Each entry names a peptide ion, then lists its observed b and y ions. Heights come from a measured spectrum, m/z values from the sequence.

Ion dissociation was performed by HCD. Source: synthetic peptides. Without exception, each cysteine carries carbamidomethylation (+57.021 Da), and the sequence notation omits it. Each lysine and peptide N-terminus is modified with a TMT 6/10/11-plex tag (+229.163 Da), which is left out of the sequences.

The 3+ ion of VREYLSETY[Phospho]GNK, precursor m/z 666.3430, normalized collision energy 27
243.174 | 6 <b2^2+>,
307.695 | 19 <b3^2+>,
376.276 | 22 <y1>,
389.226 | 19 <b4^2+>,
445.768 | 56 <b5^2+>,
446.212 | 17 <y5^2+>,
489.285 | 36 <b6^2+>,
510.734 | 3 <y6^2+>,
547.340 | 42 <y3>,
553.806 | 100 <b7^2+>,
604.330 | 40 <b8^2+>,
725.844 | 29 <b9^2+>,
754.355 | 9 <b10^2+>,
790.370 | 17 <y4>,
811.377 | 10 <b11^2+>,
834.895 | 5 <y11^2+>,
891.417 | 32 <y5>,
1107.492 | 14 <y7>,
1220.576 | 5 <y8>

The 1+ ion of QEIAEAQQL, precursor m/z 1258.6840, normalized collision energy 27
260.160 | 2 <y2>,
358.229 | 17 <b1>,
388.219 | 2 <y3>,
487.271 | 41 <b2>,
588.299 | 1 <y5>,
600.355 | 69 <b3>,
659.336 | 3 <y6>,
671.393 | 59 <b4>,
800.435 | 100 <b5>,
871.472 | 89 <b6>,
901.463 | 2 <y8>,
999.531 | 84 <b7>,
1127.589 | 69 <b8>

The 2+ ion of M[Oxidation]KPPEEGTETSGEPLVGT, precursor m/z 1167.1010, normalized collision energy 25
276.155 | 2 <y3>,
377.206 | 2 <b1>,
486.292 | 41 <y5>,
615.335 | 1 <y6>,
672.356 | 1 <y7>,
734.464 | 10 <b2>,
737.387 | 3 <b9^2+>,
759.388 | 2 <y8>,
787.910 | 3 <b10^2+>,
831.426 | 5 <b11^2+>,
859.937 | 4 <b12^2+>,
860.436 | 4 <y9>,
924.458 | 65 <b13^2+>,
972.985 | 11 <b14^2+>,
1029.527 | 55 <b15^2+>,
1057.612 | 3 <b5>,
1079.061 | 100 <b16^2+>,
1107.572 | 21 <b17^2+>,
1147.548 | 2 <y12>,
1186.654 | 4 <b6>,
1344.723 | 1 <b8>,
1473.766 | 3 <b9>,
1574.814 | 2 <b10>,
1599.738 | 3 <y16>,
1661.846 | 2 <b11>,
1847.910 | 11 <b13>

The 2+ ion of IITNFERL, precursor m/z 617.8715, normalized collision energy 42
132.102 | 8 <y1>,
288.203 | 62 <y2>,
343.254 | 83 <b1>,
417.246 | 7 <y3>,
456.338 | 54 <b2>,
552.324 | 12 <b7^2+>,
557.386 | 56 <b3>,
564.314 | 7 <y4>,
671.429 | 100 <b4>,
678.357 | 12 <y5>,
779.405 | 29 <y6>,
818.497 | 24 <b5>,
892.489 | 27 <y7>,
947.540 | 20 <b6>